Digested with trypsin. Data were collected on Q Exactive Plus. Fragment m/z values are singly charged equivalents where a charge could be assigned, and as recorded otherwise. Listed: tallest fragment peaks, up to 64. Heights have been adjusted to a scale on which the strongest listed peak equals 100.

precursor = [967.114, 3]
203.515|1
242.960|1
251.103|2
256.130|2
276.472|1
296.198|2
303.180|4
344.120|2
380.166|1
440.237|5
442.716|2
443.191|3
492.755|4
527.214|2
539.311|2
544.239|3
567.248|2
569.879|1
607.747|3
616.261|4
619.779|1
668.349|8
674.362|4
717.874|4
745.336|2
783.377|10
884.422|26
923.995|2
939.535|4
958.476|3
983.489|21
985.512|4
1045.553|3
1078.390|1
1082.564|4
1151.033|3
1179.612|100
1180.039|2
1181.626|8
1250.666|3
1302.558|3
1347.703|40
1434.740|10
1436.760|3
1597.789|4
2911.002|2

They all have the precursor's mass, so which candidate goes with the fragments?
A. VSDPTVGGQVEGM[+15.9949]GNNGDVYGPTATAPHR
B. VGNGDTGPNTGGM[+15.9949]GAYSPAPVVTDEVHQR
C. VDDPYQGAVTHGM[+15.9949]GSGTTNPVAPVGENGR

Answer: B, VGNGDTGPNTGGM[+15.9949]GAYSPAPVVTDEVHQR. The counts of b and y ions that match are 1 for A, 19 for B and 0 for C.

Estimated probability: 0.99
Identified fragments: int YS (251.103), int TGP (256.130), int PVV (296.198), y2 (303.180), int GNGD (344.120), y3 (440.237), y7(2+) (442.716), b5 (443.191), b6-NH3 (527.214), y4 (539.311), b6 (544.239), y5 (668.349), y12(2+) (674.362), y13(2+) (717.874), y6 (783.377), y7 (884.422), y8 (983.489), y9 (1082.564), y10 (1179.612), y11 (1250.666), b15 (1302.558), y12 (1347.703), y13 (1434.740), y14 (1597.789)